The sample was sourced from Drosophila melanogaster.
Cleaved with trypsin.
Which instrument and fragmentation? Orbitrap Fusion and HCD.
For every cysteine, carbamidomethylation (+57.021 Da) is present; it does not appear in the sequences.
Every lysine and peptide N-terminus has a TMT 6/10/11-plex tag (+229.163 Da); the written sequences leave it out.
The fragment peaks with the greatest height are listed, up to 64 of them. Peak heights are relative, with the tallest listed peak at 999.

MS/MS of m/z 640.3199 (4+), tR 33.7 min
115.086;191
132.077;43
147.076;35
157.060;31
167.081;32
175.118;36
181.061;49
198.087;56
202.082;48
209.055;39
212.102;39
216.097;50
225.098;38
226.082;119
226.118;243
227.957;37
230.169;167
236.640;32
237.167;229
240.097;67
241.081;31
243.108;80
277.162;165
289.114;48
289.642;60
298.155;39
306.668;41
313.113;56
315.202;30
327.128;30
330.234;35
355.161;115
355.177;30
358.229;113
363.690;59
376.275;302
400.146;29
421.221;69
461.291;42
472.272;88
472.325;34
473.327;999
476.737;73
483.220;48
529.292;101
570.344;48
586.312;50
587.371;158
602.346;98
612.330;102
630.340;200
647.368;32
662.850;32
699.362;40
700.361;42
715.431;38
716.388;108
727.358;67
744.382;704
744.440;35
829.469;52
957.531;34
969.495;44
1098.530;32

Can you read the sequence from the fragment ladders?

Precursor record: m/z 640.3199 | charge 4+ | neutral mass 2557.250 Da.

y series, C-terminal residue first, counted from water plus a proton (19.018):
y1 376.275: +357.257 = K(+229.16)
y2 473.327: +97.052 = P
y3 587.371: +114.044 = N
y4 715.431: +128.060 = Q
y5 829.469: +114.038 = N
y6 957.531: +128.062 = Q
Step from the last y ion to MH+: 1600.73 = residues not identified by this step

b ladder, read from the N-terminal end, beginning with a proton (1.007):
b1 358.229: +357.222 = Q with the terminal +229.16
b2 472.272: +114.043 = N
b3 529.292: +57.020 = G
b4 630.340: +101.048 = T
b5 744.382: +114.042 = N
b7 969.495: +225.113 = perhaps P + Q (order unknown)
b8 1098.530: +129.035 = E

Given the precursor mass, the b ion at 1098.530 and the y ion at 957.531 break bonds that are 503.20 apart: residues not identified by this step

Together the steps give QNGTN[225.113 Da]E[503.20 Da]QNQNPK, with each open stretch written as its mass.

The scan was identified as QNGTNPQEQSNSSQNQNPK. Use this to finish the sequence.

PQ weighs 225.111, for the gap of 225.113.
QSNSS weighs 503.198, for the gap of 503.20.
Total: 2557.252 Da calculated, 2557.250 Da from the precursor.

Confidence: high
Assignments: internal-TN-H2O = 198.087; internal-SN = 202.082; internal-NP = 212.102; internal-TN = 216.097; internal-PQ = 226.118; tag ion = 230.169; y2 2+ = 237.167; internal-QN = 243.108; internal-SNS = 289.114; a1 = 330.234; internal-PQE = 355.161; b1 = 358.229; y1 = 376.275; b2 = 472.272; y2 = 473.327; internal-PQEQ = 483.220; b3 = 529.292; y3-NH3 = 570.344; y3 = 587.371; a4 = 602.346; b4-H2O = 612.330; b4 = 630.340; y4 = 715.431; a5 = 716.388; b5-NH3 = 727.358; b5 = 744.382; y5 = 829.469; y6 = 957.531; b7 = 969.495; b8 = 1098.530